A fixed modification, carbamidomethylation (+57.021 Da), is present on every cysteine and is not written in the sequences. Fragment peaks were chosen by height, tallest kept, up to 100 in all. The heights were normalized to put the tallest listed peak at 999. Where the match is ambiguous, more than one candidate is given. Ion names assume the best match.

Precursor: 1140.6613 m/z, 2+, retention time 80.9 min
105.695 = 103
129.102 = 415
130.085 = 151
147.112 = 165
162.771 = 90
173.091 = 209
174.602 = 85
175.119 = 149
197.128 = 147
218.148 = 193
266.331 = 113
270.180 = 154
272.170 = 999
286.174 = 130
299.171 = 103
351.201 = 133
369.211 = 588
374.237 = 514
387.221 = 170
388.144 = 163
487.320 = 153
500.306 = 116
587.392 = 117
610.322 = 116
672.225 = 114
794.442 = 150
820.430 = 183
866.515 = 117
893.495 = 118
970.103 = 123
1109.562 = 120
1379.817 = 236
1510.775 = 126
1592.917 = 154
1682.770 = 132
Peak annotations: [(129.102, "y1-H2O"), (130.085, "y1-NH3"), (147.112, "y1"), (173.091, "b2"), (218.148, "y2"), (270.180, "VIG internal"), (286.174, "b3"), (369.211, "b4-H2O"), (374.237, "y4"), (387.221, "b4"), (487.320, "y5"), (500.306, "b5"), (1379.817, "y14")]
Leading candidate: TALTLSTAAAPGLRADAIVIGVAK (confidence 90%)
Modified residues: none
Calculated mass: 2279.3213 Da
Error: -5.8 ppm
Backbone bonds with an ion: 9 of 23
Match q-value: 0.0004
Species: Streptomyces coelicolor
Precursor neutral mass: 2279.308 Da

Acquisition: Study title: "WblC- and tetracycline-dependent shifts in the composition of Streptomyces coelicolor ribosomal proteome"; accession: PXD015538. The origin of the sample is Streptomyces coelicolor A3(2). Sample details: strain: A3(2); material: 70S ribosome fraction; genotype: wblC deletion mutant; treatment: tetracycline; dose: 0.25 µg/ml; time: 2 h. Peptides were produced with trypsin as the protease. Fragmentation by HCD; spectra measured on Q Exactive.